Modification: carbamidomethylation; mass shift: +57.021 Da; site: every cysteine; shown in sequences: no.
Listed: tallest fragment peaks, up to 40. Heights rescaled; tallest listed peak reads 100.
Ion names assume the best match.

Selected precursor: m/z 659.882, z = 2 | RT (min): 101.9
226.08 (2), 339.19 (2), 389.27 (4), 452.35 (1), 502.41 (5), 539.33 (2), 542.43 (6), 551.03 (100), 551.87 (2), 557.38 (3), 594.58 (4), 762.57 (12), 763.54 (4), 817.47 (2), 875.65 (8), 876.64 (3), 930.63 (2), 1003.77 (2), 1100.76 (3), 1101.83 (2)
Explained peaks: 389.27: y3 +TLR; 502.41: y4 +L; 762.57: y6 +LF; 875.65: y7 +I; 1100.76: y9 +PQ; 551.03: y9++; 594.58: y10++ +S; 557.38: b5; 817.47: b7 +LF; 930.63: b8 +L; 539.33: b5-H2O; 763.54: y6 13C; 876.64: y7 13C; 1101.83: y9 13C
What it could be:
* MSPQILFLTLR - 99%
Mods: none; Molecular formula: C61H103N15O15S; Backbone bonds with an ion: 6 of 10; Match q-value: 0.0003; From protein: Surface lipoprotein (p65, Q5ZZN0); Location: 518-528; Protein's organism: Mesomycoplasma hyopneumoniae; Precursor neutral mass: 1317.749 Da

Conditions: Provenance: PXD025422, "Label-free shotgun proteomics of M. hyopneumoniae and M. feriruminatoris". Species in the dataset: Mesomycoplasma hyopneumoniae 232 and Mycoplasma feriruminatoris. The sample: strain: 232; material: cells; medium: Hayflick medium without glucose with 0.5% sodium pyruvate; time: 48 h growth. The proteins were cleaved with trypsin. Precursors were fragmented using CID; instrument: LTQ Orbitrap Velos. Low-resolution MS/MS; allow 0.5 m/z on fragment masses.